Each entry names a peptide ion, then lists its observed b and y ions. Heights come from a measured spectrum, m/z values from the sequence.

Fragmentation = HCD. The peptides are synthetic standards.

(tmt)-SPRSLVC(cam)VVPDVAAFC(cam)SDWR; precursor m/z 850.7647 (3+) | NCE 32
175.119	6	y1
285.682	1	b3²⁺
317.202	3	b1
329.198	1	b4²⁺
361.198	61	y2
385.740	1	b5²⁺
435.274	3	b6²⁺
515.289	23	b7²⁺
563.257	2	y4
564.823	57	b8²⁺
614.358	100	b9²⁺
662.293	9	y11²⁺
711.827	1	y12²⁺
720.398	35	b11²⁺
723.288	6	y5
769.932	10	b12²⁺
805.450	13	b13²⁺
840.969	9	b14²⁺
869.541	2	b6
870.356	9	y6
914.503	3	b15²⁺
941.393	11	y7
1012.431	10	y8
1029.571	2	b7
1095.548	15	b18²⁺
1111.499	11	y9
1117.546	2	y19²⁺
1128.640	8	b8
1226.526	3	y10
1227.708	12	b9
1323.579	34	y11
1422.647	2	y12

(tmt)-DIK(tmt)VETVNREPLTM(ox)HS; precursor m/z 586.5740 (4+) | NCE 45
106.050	6	y1
243.109	85	y2
345.197	100	b1
390.144	2	y3
408.273	53	b3²⁺
457.807	39	b4²⁺
458.281	16	b2
491.192	2	y4
505.308	34	b9³⁺
522.329	66	b5²⁺
548.322	44	b10³⁺
572.853	48	b6²⁺
580.673	36	b11³⁺
600.296	2	y10²⁺
618.368	24	b12³⁺
622.387	26	b7²⁺
652.051	20	b13³⁺
679.408	27	b8²⁺
821.980	3	b10²⁺
870.506	2	b11²⁺
927.048	4	b12²⁺

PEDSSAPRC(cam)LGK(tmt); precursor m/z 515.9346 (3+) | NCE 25
227.103	24	b2
342.130	9	b3
376.276	1	y1
429.162	3	b4
433.297	3	y2
480.287	12	y6²⁺
546.381	1	y3
557.253	2	b10²⁺
559.321	13	y8²⁺
602.837	26	y9²⁺
660.351	100	y10²⁺
724.872	57	y11²⁺

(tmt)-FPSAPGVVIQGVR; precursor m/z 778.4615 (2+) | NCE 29
175.119	8	y1
331.209	1	y3
377.239	100	b1
459.267	1	y4
462.785	2	y9²⁺
474.291	2	b2
498.303	1	y10²⁺
561.323	4	b3
572.352	1	y5
590.346	6	y12²⁺
632.361	15	b4
671.420	2	y6
770.488	2	y7
786.435	2	b6
885.503	3	b7
924.562	16	y9
984.572	4	b8
995.600	2	y10
1082.632	2	y11
1097.656	2	b9
1179.684	46	y12
1381.804	1	b12

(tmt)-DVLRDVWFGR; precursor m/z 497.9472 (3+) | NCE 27
175.119	22	y1
232.140	7	y2
283.148	8	y4²⁺
345.197	41	b1
357.229	39	b4²⁺
379.209	23	y3
414.742	68	b5²⁺
444.266	9	b2
557.316	24	b7²⁺
565.288	39	y4
574.322	100	y9²⁺
630.851	31	b8²⁺
659.361	44	b9²⁺
664.357	20	y5
779.383	16	y6

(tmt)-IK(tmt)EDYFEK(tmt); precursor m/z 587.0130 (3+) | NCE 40
343.254	14	b1
350.760	5	b2²⁺
376.276	32	y1
415.281	9	b3²⁺
472.794	100	b4²⁺
505.318	21	y2
554.326	13	b5²⁺
627.860	9	b6²⁺
652.387	18	y3
692.382	9	b7²⁺
700.512	2	b2
708.892	14	y7²⁺
815.450	41	y4
829.555	2	b3
930.477	11	y5
944.582	14	b4
1059.520	11	y6
1107.645	4	b5
1254.714	3	b6
1383.756	2	b7

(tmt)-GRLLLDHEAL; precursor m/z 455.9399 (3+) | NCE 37
132.102	8	y1
203.139	4	y2
222.150	2	b2²⁺
335.234	2	b4²⁺
391.776	3	b5²⁺
449.290	100	b6²⁺
517.819	18	b7²⁺
582.340	2	b8²⁺
897.572	2	b6

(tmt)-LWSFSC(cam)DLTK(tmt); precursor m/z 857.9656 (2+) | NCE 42
343.254	100	b1
376.276	55	y1
477.323	40	y2
529.334	38	b2
590.407	42	y3
616.366	34	b3
705.434	13	y4
763.434	9	b4
850.466	8	b5
865.465	7	y5
952.497	15	y6
1099.566	5	y7
1125.524	26	b7
1186.598	7	y8
1372.677	4	y9

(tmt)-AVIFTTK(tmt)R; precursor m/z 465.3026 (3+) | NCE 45
175.119	100	y1
301.207	66	b1
400.276	93	b2
441.274	3	y5²⁺
497.816	3	y6²⁺
513.360	52	b3
532.377	3	y2
547.350	4	y7²⁺
633.424	2	y3
660.428	13	b4
734.472	5	y4
761.476	2	b5
862.524	2	b6
881.541	8	y5
994.625	5	y6

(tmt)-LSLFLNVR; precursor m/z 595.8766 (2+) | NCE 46
175.119	83	y1
274.187	15	y2
343.254	35	b1
388.230	9	y3
430.286	70	b2
501.314	10	y4
543.370	100	b3
648.383	11	y5
690.439	86	b4
761.467	6	y6
803.523	19	b5
848.499	23	y7
917.566	11	b6